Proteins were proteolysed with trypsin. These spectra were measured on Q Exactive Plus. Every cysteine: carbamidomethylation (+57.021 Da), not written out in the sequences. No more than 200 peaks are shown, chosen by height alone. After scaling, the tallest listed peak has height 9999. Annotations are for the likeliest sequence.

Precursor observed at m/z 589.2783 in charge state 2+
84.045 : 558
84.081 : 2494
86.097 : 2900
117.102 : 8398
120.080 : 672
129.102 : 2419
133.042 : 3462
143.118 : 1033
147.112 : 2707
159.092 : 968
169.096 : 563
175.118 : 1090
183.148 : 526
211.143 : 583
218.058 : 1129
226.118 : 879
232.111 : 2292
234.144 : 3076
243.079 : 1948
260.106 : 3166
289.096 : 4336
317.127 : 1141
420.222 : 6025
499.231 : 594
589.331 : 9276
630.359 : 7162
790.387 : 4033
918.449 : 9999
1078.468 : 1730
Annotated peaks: immonium K-NH3 84.08, immonium L/I 86.10, y1-H2O 129.10, immonium C(cam) 133.04, y1 147.11, immonium W 159.09, int PI-CO 183.15, int PI 211.14, int CG 218.06, a2 232.11, y2 234.14, b2 260.11, int CGA 289.10, b3 317.13, y3 420.22, y5 630.36, y6 790.39, y8 918.45, y9 1078.47
Putative IDs: {"VCGACPIWSK": "99%"}
PTMs: only the fixed ones; Measured neutral mass: 1176.542 Da; Order taken from the database: P6-I7